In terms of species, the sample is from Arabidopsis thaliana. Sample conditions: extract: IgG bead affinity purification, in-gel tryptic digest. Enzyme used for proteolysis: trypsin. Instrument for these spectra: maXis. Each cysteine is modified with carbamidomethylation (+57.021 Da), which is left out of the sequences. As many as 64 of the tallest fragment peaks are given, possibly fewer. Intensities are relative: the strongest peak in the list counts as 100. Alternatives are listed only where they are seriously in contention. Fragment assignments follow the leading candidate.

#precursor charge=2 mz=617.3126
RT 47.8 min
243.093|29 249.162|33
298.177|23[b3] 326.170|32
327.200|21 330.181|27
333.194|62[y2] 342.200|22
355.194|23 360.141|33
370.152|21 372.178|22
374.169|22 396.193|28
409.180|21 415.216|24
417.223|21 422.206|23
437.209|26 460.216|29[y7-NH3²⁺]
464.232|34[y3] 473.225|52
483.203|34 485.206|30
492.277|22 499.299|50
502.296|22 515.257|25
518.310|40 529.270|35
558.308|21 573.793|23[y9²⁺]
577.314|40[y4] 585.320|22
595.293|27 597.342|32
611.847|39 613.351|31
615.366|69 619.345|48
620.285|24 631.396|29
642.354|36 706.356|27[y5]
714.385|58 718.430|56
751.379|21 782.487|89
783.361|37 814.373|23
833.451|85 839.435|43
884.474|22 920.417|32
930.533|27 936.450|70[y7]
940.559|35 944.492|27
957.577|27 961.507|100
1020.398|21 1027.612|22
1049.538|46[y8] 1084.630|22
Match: SPLTEEIMWK
Confidence: confident
PTMs: none | Elemental formula: C56H88N12O17S | Error: -0.4 ppm | Cleavages seen: 7 of 9 | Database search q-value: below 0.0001 | Observed mass: 1232.611 Da